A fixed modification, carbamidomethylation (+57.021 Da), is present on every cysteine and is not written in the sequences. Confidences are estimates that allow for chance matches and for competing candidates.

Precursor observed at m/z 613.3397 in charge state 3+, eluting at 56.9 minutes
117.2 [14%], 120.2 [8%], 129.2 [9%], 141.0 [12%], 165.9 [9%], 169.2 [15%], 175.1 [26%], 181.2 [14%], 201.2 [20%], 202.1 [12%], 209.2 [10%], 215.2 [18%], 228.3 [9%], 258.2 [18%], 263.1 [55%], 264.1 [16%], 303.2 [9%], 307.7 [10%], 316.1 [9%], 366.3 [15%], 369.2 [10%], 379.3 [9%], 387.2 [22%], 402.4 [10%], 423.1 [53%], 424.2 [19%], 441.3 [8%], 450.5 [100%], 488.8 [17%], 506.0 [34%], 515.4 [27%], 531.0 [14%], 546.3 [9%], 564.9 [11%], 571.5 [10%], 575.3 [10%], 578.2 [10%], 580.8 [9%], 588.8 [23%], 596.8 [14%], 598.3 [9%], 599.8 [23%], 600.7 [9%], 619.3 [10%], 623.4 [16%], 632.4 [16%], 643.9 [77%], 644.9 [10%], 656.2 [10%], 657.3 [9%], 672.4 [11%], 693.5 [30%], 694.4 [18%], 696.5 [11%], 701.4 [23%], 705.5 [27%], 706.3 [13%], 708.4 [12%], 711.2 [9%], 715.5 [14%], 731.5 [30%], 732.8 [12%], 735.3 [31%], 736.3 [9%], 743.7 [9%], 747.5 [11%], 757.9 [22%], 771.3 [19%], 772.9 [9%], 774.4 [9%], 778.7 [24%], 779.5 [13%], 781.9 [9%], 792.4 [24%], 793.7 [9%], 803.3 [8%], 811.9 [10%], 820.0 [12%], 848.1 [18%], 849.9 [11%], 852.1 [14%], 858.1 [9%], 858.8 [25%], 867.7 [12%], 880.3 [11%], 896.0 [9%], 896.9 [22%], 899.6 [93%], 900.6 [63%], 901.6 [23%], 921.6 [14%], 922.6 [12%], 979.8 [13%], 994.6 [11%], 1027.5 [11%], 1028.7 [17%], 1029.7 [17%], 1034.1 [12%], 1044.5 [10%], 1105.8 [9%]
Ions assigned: 175.1 [y1 +R] | 303.2 [y2 +K] | 402.4 [y3 +V] | 515.4 [y4 +I] | 731.5 [y6 +SE] | 899.6 [y8 +PA] | 450.5 [y8^2] | 1028.7 [y9 +E] | 599.8 [y11^2 +AV] | 693.5 [b7-H2O] | 694.4 [b7-H2O iso1] | 900.6 [y8 iso1]
First choice: QPVDISAVEPASEIVKR, near certain, 99%
Elemental formula: C80H136N22O27; Monoisotopic mass: 1836.9945 Da; Mass error: +1.5 ppm; Matched intensity: 25%; Bond coverage: 8 of 16; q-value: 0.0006; Species: Methylorubrum extorquens; Neutral mass: 1836.997 Da; Residues whose order the peaks leave open: Q1-S6, A7-V8, P10-A11, S12-E13

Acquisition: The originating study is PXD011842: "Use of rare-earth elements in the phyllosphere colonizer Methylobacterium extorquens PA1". Sample from Methylorubrum extorquens PA1. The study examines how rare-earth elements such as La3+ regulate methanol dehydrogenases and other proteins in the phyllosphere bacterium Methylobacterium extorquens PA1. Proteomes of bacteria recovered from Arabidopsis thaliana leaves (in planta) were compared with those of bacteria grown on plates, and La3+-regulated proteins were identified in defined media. Recorded for this sample: strain: PA1; material: bacterial cells. Protease for the digest: trypsin. MS2 spectra: HCD, acquired on Orbitrap Fusion. Fragments were measured at unit resolution, so match them within 0.5 m/z.